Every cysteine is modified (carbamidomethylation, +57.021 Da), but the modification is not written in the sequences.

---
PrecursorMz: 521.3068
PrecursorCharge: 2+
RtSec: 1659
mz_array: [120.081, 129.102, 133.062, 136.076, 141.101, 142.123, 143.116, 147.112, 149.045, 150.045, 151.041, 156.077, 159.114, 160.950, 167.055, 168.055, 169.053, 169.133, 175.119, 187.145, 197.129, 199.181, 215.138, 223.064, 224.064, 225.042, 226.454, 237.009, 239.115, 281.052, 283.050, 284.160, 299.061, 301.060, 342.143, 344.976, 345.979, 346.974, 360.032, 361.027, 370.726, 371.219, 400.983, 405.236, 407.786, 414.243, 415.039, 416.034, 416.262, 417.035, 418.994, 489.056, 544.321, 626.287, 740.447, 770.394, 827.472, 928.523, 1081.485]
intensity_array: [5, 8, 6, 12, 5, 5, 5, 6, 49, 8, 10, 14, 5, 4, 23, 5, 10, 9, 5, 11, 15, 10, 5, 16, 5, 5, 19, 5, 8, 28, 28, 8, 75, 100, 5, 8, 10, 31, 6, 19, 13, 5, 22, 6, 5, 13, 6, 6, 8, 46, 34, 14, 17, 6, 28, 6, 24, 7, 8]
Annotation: {"y1": 175.12, "a2": 187.15, "b2-H2O": 197.13, "b2": 215.14, "b3-H2O": 284.16, "y7^2": 370.73, "y8-H2O^2": 405.24, "y8^2": 414.24, "y4": 416.26, "y5": 544.32, "y7": 740.45, "y8": 827.47, "y9": 928.52}
Assignment: LTSPVQGLAR
Probability: 99%
PTMs: none; Calculated monoisotopic mass: 1040.5978 Da; Share of listed intensity explained: 18%; Backbone bonds with an ion: 6 of 9; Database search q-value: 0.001; Order not fixed by the main ion series: P4-V5, G7-A9

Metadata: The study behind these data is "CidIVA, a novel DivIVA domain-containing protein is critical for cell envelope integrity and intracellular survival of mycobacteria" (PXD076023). Conditions of this sample: organism: Mycobacterium smegmatis; material: cell lysate immunoprecipitate; treatment: anti-FLAG pull-down; time: 12 h growth. Digestion was done with trypsin. Data were collected with HCD fragmentation on orbitrap.